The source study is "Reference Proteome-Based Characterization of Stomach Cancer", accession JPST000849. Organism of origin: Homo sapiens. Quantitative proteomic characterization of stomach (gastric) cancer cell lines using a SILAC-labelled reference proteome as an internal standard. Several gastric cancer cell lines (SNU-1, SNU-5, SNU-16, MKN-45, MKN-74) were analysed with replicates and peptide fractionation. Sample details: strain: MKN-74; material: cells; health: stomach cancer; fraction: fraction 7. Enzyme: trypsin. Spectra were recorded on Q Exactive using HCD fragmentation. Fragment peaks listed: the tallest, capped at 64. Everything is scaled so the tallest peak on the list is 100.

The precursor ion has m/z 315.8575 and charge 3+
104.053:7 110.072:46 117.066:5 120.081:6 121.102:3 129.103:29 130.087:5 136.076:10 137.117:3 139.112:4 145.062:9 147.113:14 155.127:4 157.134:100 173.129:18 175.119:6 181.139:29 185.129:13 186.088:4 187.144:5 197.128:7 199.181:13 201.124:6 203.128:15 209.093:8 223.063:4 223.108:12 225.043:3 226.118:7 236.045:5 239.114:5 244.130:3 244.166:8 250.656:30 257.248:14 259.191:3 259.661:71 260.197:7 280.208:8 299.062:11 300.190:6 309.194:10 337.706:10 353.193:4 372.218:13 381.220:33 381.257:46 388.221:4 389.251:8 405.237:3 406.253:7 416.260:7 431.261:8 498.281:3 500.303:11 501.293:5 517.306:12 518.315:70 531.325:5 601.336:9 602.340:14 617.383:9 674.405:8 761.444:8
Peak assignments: 181.14 (y1 +R(+6.02)), 280.21 (y2 +V), 381.26 (y3 +T), 518.32 (y4 +H), 259.66 (y4^2), 617.38 (y5 +V), 309.19 (y5^2), 674.41 (y6 +G), 337.71 (y6^2), 761.44 (y7 +S), 381.22 (y7^2), 185.13 (b2 +AI), 500.30 (y4-18), 501.29 (y4-17), 250.66 (y4-18^2), 300.19 (y5-18^2), 372.22 (y7-18^2), 157.13 (a2), 244.17 (a3), 117.07 (int SG-28), 145.06 (int SG), 173.13 (int IS-28), 201.12 (int IS), 226.12 (int SGV-18), 239.11 (int HT), 244.13 (int SGV), 110.07 (imm(H))
Match: AISGVHTVR(+6.02)
Assignment confidence: 99%
Modifications: a heavy SILAC label on R9; Formula: C34[13C]6H70N14O12; Calculated mass: 944.5499 Da; Intensity explained: 67%; Bond coverage: 7 of 8; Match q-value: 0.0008; Stretches of unproven order: A1-I2